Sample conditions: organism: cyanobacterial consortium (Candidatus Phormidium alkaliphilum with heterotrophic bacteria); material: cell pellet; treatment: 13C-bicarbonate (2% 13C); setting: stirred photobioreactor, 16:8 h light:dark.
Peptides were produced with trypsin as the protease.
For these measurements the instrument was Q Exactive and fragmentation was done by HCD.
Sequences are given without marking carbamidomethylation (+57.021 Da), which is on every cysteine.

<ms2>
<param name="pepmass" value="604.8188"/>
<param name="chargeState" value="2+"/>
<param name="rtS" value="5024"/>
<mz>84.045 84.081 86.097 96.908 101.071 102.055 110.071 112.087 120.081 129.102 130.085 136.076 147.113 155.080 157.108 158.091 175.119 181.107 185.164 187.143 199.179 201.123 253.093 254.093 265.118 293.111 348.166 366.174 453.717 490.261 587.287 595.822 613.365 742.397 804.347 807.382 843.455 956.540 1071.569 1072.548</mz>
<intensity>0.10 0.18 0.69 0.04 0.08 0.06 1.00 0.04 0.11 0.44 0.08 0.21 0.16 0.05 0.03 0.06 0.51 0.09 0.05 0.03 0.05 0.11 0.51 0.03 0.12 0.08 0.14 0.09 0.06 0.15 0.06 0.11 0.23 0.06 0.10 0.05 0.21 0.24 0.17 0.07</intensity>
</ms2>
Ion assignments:
613.365 → y5
843.455 → y7 +TE
956.540 → y8 +I
1071.569 → y9 +D
253.093 → b2 +HD
366.174 → b3 +I
348.166 → b3-H2O
84.045 → immonium E-H2O
86.097 → immonium L/I
102.055 → immonium E
110.071 → immonium H
112.087 → immonium R-NH3
Candidates, best first:
* HDITEPIRVE (very strong)
Molecular formula: C52H85N15O18 | Calculated monoisotopic mass: 1207.6197 Da | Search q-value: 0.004 | Precursor neutral mass: 1207.623 Da | Residues whose order the peaks leave open: T4-E5, P6-E10